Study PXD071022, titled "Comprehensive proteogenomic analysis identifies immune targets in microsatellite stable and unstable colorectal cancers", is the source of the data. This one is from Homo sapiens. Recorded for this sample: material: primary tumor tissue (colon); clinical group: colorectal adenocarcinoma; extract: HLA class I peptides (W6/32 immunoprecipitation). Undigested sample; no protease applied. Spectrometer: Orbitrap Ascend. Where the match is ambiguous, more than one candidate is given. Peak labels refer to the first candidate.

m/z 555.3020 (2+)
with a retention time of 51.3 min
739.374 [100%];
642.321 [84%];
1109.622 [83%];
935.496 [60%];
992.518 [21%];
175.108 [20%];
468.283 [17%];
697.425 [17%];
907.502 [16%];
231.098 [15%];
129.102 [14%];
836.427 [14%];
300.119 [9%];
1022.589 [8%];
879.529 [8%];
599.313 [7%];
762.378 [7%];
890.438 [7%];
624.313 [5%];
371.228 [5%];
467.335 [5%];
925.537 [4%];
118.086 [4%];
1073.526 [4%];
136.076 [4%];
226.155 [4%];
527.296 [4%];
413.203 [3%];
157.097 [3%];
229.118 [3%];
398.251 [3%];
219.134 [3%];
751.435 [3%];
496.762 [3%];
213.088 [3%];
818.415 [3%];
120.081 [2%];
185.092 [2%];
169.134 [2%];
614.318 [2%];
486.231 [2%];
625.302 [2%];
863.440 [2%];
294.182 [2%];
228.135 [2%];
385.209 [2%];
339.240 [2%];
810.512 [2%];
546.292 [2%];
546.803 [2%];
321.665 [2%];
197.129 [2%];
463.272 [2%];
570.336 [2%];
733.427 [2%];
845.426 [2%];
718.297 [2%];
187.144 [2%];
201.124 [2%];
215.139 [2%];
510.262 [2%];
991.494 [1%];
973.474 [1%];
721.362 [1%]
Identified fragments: 118.086 [y1], 175.108 [y2], 371.228 [y4], 468.283 [y5], 398.251 [b3], 527.296 [b4], 642.321 [b5], 321.665 [b5 2+], 739.374 [b6], 836.427 [b7], 935.496 [b8], 992.518 [b9], 496.762 [b9 2+], 157.097 [y2-H2O], 624.313 [b5-H2O], 721.362 [b6-H2O], 818.415 [b7-H2O], 907.502 [a8], 546.292 [parent-H2O 2+], 169.134 [int PV-CO], 185.092 [int DP-CO], 197.129 [int PV], 213.088 [int DP], 294.182 [int PPV]
Call: RLQEDPPVGV [0.99]
Modified residues: none
Molecular formula: C48H80N14O16
Monoisotopic mass: 1108.5877 Da
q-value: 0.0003
From protein: Ubiquitin-conjugating enzyme E2 B (UBE2B, P63146)
Taxon: Homo sapiens
Observed mass: 1108.589 Da